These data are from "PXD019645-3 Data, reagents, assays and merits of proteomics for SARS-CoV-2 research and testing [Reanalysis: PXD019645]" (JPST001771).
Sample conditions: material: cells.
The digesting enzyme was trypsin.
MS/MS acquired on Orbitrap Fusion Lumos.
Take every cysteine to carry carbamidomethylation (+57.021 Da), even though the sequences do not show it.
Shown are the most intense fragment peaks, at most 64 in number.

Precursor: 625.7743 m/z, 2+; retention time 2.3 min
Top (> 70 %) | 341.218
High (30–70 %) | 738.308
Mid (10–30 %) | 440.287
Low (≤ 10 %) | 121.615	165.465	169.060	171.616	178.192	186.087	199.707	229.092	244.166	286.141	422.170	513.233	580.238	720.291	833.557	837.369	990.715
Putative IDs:
* ANNNVGTGTCDK: 90%
Modified residues: only the fixed ones; Elemental formula: C47H79N17O21S; Precursor error: -1.3 ppm; Share of listed intensity explained: 33%; Cleavages seen: 5 of 11; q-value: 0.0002; Precursor neutral mass: 1249.534 Da; Order taken from the database: A1-N2, G6-T7, G8-T9, C10-K12
Assignments: 422.170 y3 +CDK, 580.238 y5 +GT, 738.308 y7 +GT, 837.369 y8 +V, 186.087 b2 +AN, 720.291 y7-18, 169.060 b2-17